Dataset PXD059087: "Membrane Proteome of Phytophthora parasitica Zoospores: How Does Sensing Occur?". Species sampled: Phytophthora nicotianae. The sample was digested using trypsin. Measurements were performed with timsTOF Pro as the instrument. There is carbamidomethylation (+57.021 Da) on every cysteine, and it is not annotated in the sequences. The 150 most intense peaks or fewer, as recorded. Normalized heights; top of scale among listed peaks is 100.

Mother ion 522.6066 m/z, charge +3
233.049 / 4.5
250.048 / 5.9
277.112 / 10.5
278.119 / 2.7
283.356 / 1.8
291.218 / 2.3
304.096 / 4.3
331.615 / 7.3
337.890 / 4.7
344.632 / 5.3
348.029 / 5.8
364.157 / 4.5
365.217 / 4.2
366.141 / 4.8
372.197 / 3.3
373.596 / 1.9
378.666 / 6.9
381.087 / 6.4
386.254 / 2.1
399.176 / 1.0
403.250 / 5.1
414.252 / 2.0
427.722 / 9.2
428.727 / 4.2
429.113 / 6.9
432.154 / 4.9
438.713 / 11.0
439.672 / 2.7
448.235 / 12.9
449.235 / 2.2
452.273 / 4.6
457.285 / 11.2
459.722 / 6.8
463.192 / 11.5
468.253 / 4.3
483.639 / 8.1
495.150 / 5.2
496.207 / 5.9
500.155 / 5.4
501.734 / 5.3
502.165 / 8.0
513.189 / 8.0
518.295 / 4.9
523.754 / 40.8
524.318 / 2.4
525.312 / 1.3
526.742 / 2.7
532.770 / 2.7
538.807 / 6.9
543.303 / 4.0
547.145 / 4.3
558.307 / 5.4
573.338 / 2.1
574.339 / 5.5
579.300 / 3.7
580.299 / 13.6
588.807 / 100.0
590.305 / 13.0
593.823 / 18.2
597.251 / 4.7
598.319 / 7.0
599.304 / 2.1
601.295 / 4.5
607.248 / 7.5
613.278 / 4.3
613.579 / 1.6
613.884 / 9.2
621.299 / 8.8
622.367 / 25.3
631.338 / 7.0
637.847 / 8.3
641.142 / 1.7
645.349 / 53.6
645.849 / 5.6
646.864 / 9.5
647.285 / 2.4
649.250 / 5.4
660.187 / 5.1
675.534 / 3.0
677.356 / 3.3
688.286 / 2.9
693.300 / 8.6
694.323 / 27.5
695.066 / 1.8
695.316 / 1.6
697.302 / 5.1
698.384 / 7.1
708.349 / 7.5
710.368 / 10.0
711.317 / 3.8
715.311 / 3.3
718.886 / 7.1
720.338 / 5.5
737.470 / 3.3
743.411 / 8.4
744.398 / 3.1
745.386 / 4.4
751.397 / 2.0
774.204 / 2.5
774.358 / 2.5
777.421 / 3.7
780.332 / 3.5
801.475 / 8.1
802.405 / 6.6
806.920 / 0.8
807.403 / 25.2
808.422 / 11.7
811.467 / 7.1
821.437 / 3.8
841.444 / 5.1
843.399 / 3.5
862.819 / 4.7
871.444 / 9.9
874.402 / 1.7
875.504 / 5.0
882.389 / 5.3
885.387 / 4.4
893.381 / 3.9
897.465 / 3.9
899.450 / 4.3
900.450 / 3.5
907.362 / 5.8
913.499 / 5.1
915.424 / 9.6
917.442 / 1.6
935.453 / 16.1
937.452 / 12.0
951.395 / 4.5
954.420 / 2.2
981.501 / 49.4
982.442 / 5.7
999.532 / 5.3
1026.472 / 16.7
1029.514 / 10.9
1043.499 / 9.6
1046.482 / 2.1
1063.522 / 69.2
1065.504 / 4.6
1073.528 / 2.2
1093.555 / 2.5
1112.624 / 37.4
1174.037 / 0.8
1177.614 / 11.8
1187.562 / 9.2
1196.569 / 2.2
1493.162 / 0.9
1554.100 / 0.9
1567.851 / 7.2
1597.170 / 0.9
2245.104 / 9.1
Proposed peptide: EFLIQQLDEM(ox)RK
How sure: 99%
Modified residues: oxidation on M10
Formula: C68H112N18O22S
Theoretical neutral mass: 1564.7919 Da
Precursor error: +3.9 ppm
Backbone bonds with an ion: 8 of 11
Neutral mass: 1564.798 Da
Residues the ladder does not order: E9-K12
What each peak is:
mz,ion
372.197,b3-H2O
386.254,y3-CH4SO
459.722,y7-NH3++
579.300,y4
580.299,y9-NH3++
588.807,y9++
631.338,b5
645.349,y10++
645.849,y10++ 13C
694.323,y5
710.368,y11-NH3++
718.886,y11++
743.411,y6-CH4SO
807.403,y6
917.442,y7-H2O
935.453,y7
1046.482,y8-NH3
1063.522,y8